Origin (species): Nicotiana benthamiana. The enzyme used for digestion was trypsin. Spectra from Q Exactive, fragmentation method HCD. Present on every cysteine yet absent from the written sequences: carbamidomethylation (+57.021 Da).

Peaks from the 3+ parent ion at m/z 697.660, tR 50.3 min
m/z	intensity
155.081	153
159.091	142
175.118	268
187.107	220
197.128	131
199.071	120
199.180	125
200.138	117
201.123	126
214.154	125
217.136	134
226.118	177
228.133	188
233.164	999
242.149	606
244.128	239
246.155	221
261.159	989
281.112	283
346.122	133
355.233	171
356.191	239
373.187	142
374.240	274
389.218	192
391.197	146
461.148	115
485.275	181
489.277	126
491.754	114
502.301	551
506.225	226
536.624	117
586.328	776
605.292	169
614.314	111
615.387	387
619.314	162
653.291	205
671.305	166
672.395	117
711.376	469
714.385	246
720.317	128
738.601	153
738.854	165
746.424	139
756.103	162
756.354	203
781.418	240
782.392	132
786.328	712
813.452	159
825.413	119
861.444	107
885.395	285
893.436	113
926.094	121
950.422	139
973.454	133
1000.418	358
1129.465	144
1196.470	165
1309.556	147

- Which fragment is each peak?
  233.16 (a2); 261.16 (b2); 281.11 (y2); 346.12 (int DTE); 355.23 (int IQI); 373.19 (int QIM); 374.24 (b3); 389.22 (int FIQ); 391.20 (int DKF); 461.15 (int DTED); 485.28 (b4-NH3); 502.30 (b4); 506.23 (int DKFD); 615.39 (b5); 653.29 (y5-H2O); 671.31 (y5); 746.42 (b6); 786.33 (y6); 861.44 (b7); 885.40 (y7); 1000.42 (y8); 1129.47 (y9)

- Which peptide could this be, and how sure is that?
  LFIQIMDTEDVDKFDFD
ID confidence: 0.99

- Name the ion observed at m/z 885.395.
  The peak at m/z 885.395 is assigned to y7, which represents the last 7 residues (VDKFDFD), charge 1+.

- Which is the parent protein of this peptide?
  Catalase isozyme 1 (CAT-1, P49319, Nicotiana tabacum), residues 269 to 285 (shared; other genes: 4).

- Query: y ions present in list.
  y2, y5, y6, y7, y8 and y9.

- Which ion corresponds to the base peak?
  m/z 233.164 is a2: the first 2 residues (LF), charge 1+, minus CO.